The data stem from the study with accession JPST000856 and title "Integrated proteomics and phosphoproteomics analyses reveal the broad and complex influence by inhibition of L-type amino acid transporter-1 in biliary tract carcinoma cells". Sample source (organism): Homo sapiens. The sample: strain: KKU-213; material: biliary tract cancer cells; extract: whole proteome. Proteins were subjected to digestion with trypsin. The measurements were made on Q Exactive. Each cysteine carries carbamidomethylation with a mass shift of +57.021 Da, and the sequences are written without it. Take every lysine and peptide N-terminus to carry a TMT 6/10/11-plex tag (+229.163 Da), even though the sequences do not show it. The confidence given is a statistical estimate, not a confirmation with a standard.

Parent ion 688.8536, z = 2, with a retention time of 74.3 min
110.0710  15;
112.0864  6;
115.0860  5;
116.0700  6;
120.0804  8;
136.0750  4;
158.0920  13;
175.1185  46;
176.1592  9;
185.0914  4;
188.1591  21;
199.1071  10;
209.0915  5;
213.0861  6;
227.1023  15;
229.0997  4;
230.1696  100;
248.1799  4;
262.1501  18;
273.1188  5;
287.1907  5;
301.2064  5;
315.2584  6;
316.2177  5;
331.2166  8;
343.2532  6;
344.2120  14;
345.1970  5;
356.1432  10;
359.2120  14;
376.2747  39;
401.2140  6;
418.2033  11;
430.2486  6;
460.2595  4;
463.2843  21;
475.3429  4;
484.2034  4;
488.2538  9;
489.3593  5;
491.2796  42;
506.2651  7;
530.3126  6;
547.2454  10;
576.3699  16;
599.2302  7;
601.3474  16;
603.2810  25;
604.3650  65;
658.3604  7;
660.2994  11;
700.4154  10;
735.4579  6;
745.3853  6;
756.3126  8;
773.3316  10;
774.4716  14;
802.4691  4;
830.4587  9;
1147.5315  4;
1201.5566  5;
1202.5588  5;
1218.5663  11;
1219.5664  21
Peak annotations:
* 175.1185 = y1
* 418.2033 = y3
* 547.2454 = y4
* 287.1907 = b1
* 344.2120 = b2
* 491.2796 = b3
* 604.3650 = b4
* 830.4587 = b6
* 158.0920 = y1-NH3
* 273.1188 = y2-NH3
* 756.3126 = y6-NH3
* 316.2177 = a2
* 463.2843 = a3
* 576.3699 = a4
* 802.4691 = a6
* 356.1432 = PEE internal
* 484.2034 = PEEQ internal
* 599.2302 = PEEQD internal
* 112.0864 = imm. R-NH3
* 120.0804 = imm. F
* 230.1696 = intact tag
Assignment: GGFLPEEQDR
Match probability: 99%
Modifications: only the fixed ones
Calculated monoisotopic mass: 1375.6935 Da
Mass error: -0.6 ppm
Protein: Kinesin-like protein KIF15 (KIF15, Q9NS87)
Taxon: Homo sapiens
Residues the ladder does not order: P5-E6, Q8-D9